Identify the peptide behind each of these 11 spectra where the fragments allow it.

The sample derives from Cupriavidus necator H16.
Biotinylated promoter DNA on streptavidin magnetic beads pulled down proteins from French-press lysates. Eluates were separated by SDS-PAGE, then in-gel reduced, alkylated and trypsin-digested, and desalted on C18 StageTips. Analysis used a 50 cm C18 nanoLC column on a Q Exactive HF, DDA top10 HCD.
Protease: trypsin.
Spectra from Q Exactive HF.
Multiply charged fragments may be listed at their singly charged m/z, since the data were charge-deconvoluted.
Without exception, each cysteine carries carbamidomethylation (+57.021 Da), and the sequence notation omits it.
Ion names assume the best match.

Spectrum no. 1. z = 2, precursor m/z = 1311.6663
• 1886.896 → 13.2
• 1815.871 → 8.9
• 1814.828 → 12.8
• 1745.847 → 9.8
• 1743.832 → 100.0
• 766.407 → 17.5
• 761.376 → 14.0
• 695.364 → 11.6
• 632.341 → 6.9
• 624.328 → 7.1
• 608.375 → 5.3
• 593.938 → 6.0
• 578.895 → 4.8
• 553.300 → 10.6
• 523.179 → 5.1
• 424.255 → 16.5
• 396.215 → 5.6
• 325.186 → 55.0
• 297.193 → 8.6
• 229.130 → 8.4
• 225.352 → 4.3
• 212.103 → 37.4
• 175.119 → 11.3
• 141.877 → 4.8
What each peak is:
y1+ +R 175.119
y6+ 632.341
y7+ +E 761.376
y17+ 1743.832
b6+ 608.375
internal LPN 325.186
internal PNLV 424.255
internal PNLVE 553.300
Possible sequences:
#1 ALPNLVEAAPAVEVTEAADEAAVTDR (confidence 60%)
Precursor neutral mass: 2621.318 Da

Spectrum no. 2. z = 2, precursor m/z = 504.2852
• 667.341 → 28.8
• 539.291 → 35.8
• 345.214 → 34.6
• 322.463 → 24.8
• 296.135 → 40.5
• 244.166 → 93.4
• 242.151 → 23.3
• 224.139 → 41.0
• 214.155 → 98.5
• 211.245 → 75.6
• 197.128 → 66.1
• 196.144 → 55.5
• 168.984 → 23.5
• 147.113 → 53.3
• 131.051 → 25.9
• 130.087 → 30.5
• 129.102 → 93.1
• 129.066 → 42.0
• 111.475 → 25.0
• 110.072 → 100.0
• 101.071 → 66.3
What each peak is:
y1+ +K 147.113
y2+ +P 244.166
y3+ +T 345.214
y5+ +GH 539.291
y6+ +Q 667.341
b2+ +QL 242.151
y1-H2O+ 129.102
y1-NH3+ 130.087
b2-H2O+ 224.139
a1+ 101.071
a2+ 214.155
internal GHT 296.135
Imm-H 110.072
Possible sequences:
#1 QLVQGHTPK (confidence 99%)
PTMs: none
Precursor mass error: -0.1 ppm
Explained intensity: 69%
Precursor neutral mass: 1006.556 Da

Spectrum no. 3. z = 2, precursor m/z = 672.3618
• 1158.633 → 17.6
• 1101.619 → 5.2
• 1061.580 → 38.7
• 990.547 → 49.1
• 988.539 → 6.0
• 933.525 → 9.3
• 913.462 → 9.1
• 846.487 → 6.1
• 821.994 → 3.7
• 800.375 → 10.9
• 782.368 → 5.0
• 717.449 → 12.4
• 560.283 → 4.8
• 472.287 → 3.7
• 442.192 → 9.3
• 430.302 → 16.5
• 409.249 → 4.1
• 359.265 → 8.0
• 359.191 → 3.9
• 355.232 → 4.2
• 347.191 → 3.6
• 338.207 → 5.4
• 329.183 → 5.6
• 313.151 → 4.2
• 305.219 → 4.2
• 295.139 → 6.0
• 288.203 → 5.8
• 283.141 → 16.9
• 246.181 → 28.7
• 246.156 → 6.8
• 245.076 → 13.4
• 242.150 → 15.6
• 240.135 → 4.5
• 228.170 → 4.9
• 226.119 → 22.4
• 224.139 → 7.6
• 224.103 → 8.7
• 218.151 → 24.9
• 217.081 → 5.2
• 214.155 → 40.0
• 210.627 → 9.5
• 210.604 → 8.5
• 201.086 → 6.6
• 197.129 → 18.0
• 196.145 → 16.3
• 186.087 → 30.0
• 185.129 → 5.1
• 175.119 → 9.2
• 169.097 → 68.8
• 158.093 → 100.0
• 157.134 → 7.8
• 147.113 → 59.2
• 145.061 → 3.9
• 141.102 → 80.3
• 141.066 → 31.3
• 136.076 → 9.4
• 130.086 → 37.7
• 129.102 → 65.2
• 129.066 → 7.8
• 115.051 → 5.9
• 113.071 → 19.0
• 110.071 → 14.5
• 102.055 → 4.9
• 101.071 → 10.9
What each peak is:
y1+ +K 147.113
y2+ +V 246.181
y3+ +I 359.265
y4+ +A 430.302
y7+ +STV 717.449
y8+ +E 846.487
y9+ +S 933.525
y10+ +G 990.547
y11+ +A 1061.580
y12+ +P 1158.633
b2+ +NA 186.087
b3+ +P 283.141
y1-H2O+ 129.102
y1-NH3+ 130.086
y2-H2O+ 228.170
a2+ 158.093
internal PAG 226.119
internal APA 240.135
internal PAGS 313.151
internal STVA 359.191
internal PAGSE 442.192
Imm-E 102.055
Possible sequences:
#1 NAPAGSESTVAIVK (confidence 99%)
PTMs: none
Precursor mass error: -0.1 ppm
Explained intensity: 50%
Precursor neutral mass: 1342.709 Da

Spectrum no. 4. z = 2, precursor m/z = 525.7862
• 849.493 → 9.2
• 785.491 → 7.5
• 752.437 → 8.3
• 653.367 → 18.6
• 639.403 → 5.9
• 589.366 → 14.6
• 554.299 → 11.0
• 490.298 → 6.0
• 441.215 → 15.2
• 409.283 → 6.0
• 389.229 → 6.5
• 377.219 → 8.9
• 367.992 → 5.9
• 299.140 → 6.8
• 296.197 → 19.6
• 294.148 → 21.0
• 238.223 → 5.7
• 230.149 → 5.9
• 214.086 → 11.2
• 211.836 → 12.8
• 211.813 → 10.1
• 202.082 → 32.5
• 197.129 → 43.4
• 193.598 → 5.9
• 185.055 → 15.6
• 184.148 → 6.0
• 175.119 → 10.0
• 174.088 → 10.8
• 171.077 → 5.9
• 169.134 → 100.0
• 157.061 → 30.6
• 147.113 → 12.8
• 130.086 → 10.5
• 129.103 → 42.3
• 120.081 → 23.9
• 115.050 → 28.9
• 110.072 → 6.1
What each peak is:
y1+ +K 147.113
y2+ +M(ox) 294.148
y3+ +F 441.215
y4+ +L 554.299
y5+ +V 653.367
y6+ +V 752.437
y7+ +P 849.493
b2+ +SN 202.082
y1-H2O+ 129.103
y1-NH3+ 130.086
y2-CH4SO+ 230.149
y3-CH4SO+ 377.219
y5-CH4SO+ 589.366
y7-CH4SO+ 785.491
b2-NH3+ 185.055
a2+ 174.088
internal PVV 296.197
internal PVVL 409.283
Imm-F 120.081
Possible sequences:
#1 SNPVVLFM(ox)K (confidence 99%)
PTMs: oxidation on M8
Precursor mass error: -0.1 ppm
Explained intensity: 49%
Precursor neutral mass: 1049.558 Da

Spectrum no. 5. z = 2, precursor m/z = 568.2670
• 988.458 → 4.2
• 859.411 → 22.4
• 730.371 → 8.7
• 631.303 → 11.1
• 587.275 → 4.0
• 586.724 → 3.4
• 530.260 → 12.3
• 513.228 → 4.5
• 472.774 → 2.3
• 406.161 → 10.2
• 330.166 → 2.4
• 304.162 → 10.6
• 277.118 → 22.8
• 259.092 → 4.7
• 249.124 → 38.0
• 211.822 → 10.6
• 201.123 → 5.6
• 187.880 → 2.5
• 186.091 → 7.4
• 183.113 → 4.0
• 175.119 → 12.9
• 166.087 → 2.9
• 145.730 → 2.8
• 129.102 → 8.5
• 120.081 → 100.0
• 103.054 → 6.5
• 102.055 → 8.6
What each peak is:
y1+ +R 175.119
y2+ +E 304.162
y4+ +PE 530.260
y5+ +T 631.303
y6+ +V 730.371
y7+ +E 859.411
y8+ +E 988.458
b2+ +FE 277.118
b3+ +E 406.161
y4-NH3+ 513.228
a2+ 249.124
internal VT-H2O 183.113
internal VT 201.123
internal EE 259.092
internal EVT 330.166
Imm-E 102.055
Imm-F 120.081
Possible sequences:
#1 FEEVTPEER (confidence 99%)
PTMs: none
Precursor mass error: +0.1 ppm
Explained intensity: 85%
Precursor neutral mass: 1134.519 Da

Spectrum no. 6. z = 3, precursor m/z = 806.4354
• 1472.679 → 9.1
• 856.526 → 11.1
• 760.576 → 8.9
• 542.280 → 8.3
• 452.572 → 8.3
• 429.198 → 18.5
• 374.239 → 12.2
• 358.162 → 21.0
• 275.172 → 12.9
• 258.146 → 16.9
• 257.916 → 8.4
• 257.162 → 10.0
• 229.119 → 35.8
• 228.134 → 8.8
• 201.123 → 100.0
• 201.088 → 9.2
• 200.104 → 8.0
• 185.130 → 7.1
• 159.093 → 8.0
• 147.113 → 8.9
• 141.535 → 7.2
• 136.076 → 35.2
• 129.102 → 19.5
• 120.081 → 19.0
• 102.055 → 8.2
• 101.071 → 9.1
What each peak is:
y1+ +K 147.113
y2+ +Q 275.172
y3+ +V 374.239
y8+ 856.526
b2+ +DI 229.119
b3+ +E 358.162
b4+ +A 429.198
b5+ +L 542.280
y1-H2O+ 129.102
y2-H2O+ 257.162
y2-NH3+ 258.146
a2+ 201.123
internal AL 185.130
internal QA 200.104
internal EA 201.088
internal VQ 228.134
Imm-Q 101.071
Imm-E 102.055
Imm-Y 136.076
Possible sequences:
#1 DIEALTEANKLAYEGIQALVQK (confidence 90%)
PTMs: none
Precursor mass error: -0.2 ppm
Explained intensity: 84%
Precursor neutral mass: 2416.284 Da

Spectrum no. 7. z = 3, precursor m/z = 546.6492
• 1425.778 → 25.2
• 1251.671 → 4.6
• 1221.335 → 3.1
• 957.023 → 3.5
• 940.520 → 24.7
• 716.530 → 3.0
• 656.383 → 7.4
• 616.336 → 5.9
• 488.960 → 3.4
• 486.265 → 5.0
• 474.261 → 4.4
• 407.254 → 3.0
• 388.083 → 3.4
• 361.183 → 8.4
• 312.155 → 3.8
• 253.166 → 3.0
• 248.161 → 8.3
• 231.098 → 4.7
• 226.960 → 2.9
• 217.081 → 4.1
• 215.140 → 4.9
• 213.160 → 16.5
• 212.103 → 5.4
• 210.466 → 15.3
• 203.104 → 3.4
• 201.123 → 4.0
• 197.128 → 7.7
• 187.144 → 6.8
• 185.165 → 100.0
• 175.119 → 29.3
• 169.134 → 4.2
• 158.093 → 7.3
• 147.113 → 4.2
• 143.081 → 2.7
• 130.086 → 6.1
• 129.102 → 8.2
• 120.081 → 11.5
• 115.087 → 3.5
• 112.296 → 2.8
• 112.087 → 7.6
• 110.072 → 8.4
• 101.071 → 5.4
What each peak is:
y1+ +R 175.119
y3+ +GE 361.183
y4+ +L 474.261
y6+ +AA 616.336
y9+ +PVQ 940.520
y13+ 1425.778
b2+ +VL 213.160
y1-NH3+ 158.093
a2+ 185.165
internal AA-CO 115.087
internal AA 143.081
internal PV-CO 169.134
internal TL-CO 187.144
internal PV 197.128
internal TL 215.140
internal DT 217.081
internal DTLR 486.265
Imm-Q 101.071
Imm-R-NH3 112.087
Possible sequences:
#1 VLDTLRPVQAALGER (confidence 90%)
PTMs: none
Precursor mass error: -0.2 ppm
Explained intensity: 69%
Precursor neutral mass: 1636.926 Da

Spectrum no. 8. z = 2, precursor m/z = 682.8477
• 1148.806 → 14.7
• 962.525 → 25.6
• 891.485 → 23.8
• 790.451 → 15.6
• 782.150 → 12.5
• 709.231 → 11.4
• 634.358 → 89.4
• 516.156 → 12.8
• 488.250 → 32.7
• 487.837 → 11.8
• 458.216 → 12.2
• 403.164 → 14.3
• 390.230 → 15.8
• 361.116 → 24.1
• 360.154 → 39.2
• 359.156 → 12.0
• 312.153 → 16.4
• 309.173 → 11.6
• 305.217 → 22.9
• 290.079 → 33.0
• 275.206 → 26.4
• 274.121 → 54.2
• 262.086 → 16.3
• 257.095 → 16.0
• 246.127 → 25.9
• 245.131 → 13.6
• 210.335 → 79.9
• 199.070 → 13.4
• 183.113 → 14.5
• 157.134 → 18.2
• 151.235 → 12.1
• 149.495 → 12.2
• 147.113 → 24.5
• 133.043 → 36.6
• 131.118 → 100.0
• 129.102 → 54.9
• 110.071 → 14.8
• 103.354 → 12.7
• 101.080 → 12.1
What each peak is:
y1+ +K 147.113
y2+ +K 275.206
y3+ +D 390.230
y5+ +PF 634.358
y7+ +GV 790.451
y8+ +T 891.485
y9+ +A 962.525
b2+ +IC 274.121
b3+ +E 403.164
y1-H2O+ 129.102
a2+ 246.127
internal EATG 359.156
internal PFD 360.154
internal CEA 361.116
internal PFDK 488.250
Imm-C(cam) 133.043
Possible sequences:
#1 ICEATGVPFDKK (confidence 99%)
PTMs: only the fixed ones
Precursor mass error: +0.2 ppm
Explained intensity: 51%
Precursor neutral mass: 1363.681 Da

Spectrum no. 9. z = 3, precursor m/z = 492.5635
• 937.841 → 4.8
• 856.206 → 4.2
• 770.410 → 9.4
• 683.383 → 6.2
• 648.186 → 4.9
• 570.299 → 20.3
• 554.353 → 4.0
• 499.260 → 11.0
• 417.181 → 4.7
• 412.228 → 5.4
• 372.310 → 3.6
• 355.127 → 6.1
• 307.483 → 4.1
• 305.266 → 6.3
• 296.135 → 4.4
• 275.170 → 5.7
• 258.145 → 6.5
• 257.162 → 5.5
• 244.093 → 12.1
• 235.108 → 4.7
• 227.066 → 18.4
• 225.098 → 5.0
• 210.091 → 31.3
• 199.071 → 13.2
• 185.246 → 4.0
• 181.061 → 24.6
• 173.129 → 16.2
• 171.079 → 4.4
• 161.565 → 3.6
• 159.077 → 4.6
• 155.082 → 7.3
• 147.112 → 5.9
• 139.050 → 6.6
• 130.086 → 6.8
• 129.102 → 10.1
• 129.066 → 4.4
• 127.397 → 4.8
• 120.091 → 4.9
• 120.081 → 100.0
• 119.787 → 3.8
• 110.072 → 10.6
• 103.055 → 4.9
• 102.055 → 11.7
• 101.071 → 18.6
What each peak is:
y1+ +K 147.112
y2+ +Q 275.170
y3+ +H 412.228
y4+ +S 499.260
y5+ +A 570.299
y6+ +L 683.383
y7+ +S 770.410
y1-H2O+ 129.102
y1-NH3+ 130.086
y2-H2O+ 257.162
y2-NH3+ 258.145
b2-H2O+ 227.066
b3-H2O+ 355.127
a1+ 102.055
internal AS 159.077
internal SH 225.098
internal FS 235.108
internal DQ 244.093
internal ASH 296.135
Imm-Q 101.071
Imm-H 110.072
Imm-F 120.081
Possible sequences:
#1 EDQDAFSLASHQK (confidence 99%)
PTMs: none
Precursor mass error: -0.1 ppm
Explained intensity: 63%
Precursor neutral mass: 1474.669 Da

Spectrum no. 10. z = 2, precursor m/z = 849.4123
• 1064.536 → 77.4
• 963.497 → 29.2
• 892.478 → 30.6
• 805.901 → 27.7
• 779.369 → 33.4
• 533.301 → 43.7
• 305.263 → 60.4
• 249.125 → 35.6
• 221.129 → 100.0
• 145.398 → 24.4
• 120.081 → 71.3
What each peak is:
y5+ 533.301
y7+ +MD 779.369
y9+ +AL 963.497
y10+ +T 1064.536
b2+ +TF 249.125
a2+ 221.129
Imm-F 120.081
Possible sequences:
#1 TFGDNVTALMDLSTGR (confidence 90%)
PTMs: none
Precursor mass error: +0.6 ppm
Explained intensity: 73%
Precursor neutral mass: 1696.810 Da

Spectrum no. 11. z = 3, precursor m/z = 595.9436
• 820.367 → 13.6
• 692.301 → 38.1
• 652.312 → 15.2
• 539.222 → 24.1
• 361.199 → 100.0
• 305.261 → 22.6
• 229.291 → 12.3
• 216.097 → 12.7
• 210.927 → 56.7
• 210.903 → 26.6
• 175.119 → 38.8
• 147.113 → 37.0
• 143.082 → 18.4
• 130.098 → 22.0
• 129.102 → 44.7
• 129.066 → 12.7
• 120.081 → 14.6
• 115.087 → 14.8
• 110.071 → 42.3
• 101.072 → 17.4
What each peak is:
y1+ +R 175.119
y2+ +W 361.199
y5+ +SED 692.301
y6+ +Q 820.367
b5+ 539.222
b6+ +I 652.312
internal SQ 216.097
Imm-Q 101.072
Imm-H 110.071
Possible sequences:
#1 TGDHQILNSQSEDWR (confidence 90%)
PTMs: none
Precursor mass error: +0.7 ppm
Explained intensity: 52%
Precursor neutral mass: 1784.809 Da